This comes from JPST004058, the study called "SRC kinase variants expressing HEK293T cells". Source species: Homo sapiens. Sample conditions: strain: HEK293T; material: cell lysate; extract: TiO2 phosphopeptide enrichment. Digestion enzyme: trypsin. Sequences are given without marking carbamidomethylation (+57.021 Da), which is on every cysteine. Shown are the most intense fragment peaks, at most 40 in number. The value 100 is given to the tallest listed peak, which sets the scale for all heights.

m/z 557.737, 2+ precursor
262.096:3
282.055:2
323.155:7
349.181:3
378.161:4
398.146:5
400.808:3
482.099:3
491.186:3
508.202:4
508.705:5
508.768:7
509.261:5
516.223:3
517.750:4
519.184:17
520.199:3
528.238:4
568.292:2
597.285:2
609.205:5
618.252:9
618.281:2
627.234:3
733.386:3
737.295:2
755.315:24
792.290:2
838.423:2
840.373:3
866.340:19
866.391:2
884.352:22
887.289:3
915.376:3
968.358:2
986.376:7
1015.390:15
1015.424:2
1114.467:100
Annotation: y3 519.184 | y4 618.252 | y5 755.315 | y5^2 378.161 | y6 884.352 | y7 1015.390 | y7^2 508.202 | b7 968.358 | y5-H2O 737.295 | y6-H2O 866.340 | prec 1114.467 | int MEH 398.146 | int EHVY(ph) 609.205
Shortlist:
* VMEHVY(ph)EK - 0.99
Modifications: phosphorylation on Y6
Theoretical neutral mass: 1113.4566 Da
Bonds covered: 6 of 7
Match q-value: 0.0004
Source protein: WD repeat-containing protein 48 (WDR48, Q8TAF3)
Residues: 596-603
Protein's organism: Homo sapiens
Neutral mass: 1113.459 Da